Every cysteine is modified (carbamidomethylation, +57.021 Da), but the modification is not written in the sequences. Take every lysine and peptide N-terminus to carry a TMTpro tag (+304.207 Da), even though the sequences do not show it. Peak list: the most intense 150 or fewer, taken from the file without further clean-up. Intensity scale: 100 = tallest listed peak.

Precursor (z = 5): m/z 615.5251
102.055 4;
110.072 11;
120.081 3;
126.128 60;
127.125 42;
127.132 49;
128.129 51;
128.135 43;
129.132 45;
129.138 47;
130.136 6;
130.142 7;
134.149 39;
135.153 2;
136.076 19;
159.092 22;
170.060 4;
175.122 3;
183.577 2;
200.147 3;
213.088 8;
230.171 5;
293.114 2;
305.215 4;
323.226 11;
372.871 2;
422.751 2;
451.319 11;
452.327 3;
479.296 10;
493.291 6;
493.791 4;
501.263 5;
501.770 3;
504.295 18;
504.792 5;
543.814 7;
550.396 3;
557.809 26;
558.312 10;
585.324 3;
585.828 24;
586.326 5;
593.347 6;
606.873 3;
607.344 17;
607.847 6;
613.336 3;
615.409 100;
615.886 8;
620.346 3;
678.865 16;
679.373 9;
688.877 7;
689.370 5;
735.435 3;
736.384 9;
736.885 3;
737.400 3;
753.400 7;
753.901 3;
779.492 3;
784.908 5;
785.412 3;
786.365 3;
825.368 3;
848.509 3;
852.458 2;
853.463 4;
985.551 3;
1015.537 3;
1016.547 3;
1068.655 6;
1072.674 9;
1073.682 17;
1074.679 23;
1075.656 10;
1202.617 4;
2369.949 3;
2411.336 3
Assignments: 451.319 is y1 +K, 550.396 is y2 +V, 504.295 is y6++, 585.828 is y7++ +Y, 678.865 is y8++ +W, 736.384 is y9++ +D, 784.908 is y10++ +P, 735.435 is b4, 848.509 is b5 +L, 493.291 is b6++ +H, 557.809 is b7++ +E, 607.344 is b8++ +V, 688.877 is b9++ +Y, 753.400 is b10++ +E, 213.088 is PD internal, 293.114 is YE internal, 102.055 is immonium E, 110.072 is immonium H, 136.076 is immonium Y, 159.092 is immonium W, 305.215 is whole tag, 126.128 is tag reporter, 127.125 is tag reporter, 127.132 is tag reporter, 128.129 is tag reporter, 128.135 is tag reporter, 129.132 is tag reporter, 129.138 is tag reporter, 130.136 is tag reporter, 130.142 is tag reporter, 134.149 is tag reporter, 135.153 is tag reporter, 452.327 is y1 iso1, 493.791 is b6++ iso1, 558.312 is b7++ iso1, 586.326 is y7++ iso1, 607.847 is b8++ iso1, 679.373 is y8++ iso1, 736.885 is y9++ iso1, 753.901 is b10++ iso1, 785.412 is y10++ iso1
Sequence: LTESLHEVYEPDWYGREDVK
Estimated confidence: firm, 99%
Also possible: none
Chemical formula: C127[13C]14H211N29[15N]4O43
Precursor error: +6.5 ppm
Share of listed intensity explained: 69%
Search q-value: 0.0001
Precursor neutral mass: 3072.589 Da

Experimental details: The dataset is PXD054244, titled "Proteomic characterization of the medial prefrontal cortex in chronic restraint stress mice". The sample analysed here came from Mus musculus. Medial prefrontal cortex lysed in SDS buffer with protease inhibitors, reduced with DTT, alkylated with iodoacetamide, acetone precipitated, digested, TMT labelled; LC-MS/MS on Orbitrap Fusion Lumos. Proteolytic enzyme: trypsin. For these measurements the instrument was Orbitrap Fusion Lumos.